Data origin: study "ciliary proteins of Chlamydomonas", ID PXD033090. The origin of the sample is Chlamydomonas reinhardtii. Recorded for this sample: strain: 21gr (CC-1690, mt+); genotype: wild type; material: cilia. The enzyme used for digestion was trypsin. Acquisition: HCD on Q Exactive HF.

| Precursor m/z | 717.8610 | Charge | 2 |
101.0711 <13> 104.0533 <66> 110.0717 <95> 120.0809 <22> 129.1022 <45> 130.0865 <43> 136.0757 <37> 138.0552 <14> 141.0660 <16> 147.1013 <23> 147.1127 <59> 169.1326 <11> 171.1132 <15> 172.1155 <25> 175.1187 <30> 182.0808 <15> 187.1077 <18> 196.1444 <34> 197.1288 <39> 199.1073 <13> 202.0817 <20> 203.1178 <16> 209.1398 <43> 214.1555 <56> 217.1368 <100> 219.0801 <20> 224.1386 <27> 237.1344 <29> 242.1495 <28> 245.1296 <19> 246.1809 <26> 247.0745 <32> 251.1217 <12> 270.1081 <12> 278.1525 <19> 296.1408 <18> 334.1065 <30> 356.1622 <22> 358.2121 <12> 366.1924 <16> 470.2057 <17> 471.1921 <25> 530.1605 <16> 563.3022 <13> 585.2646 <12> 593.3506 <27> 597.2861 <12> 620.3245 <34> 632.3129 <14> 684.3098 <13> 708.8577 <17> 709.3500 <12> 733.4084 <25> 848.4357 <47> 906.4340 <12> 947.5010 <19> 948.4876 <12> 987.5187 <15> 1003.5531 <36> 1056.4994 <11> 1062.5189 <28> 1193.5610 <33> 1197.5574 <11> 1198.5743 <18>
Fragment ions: imm. M = 104.05, y1 = 147.11, a2 = 214.16, y8 = 848.44, y1-H2O = 129.10, y1-NH3 = 130.09, y6 = 620.32, y11 = 1193.56, b2 = 242.15, b2-H2O = 224.14, y2 = 246.18, b4-NH3 = 471.19, y7 = 733.41, b3-NH3 = 356.16, y9 = 947.50, prec-H2O++ = 708.86, b4-H2O = 470.21, a1 = 101.07, y5 = 563.30, y11++ = 597.29, prec-NH3++ = 709.35
Best hit: QLMDVDLGSTEVK
Certainty: secure
Explained intensity: 38%
Protein match: Dynein-1-beta heavy chain, flagellar inner arm I1 complex (DHC10, Q9MBF8)
Position in protein: 3019-3031
Species: Chlamydomonas reinhardtii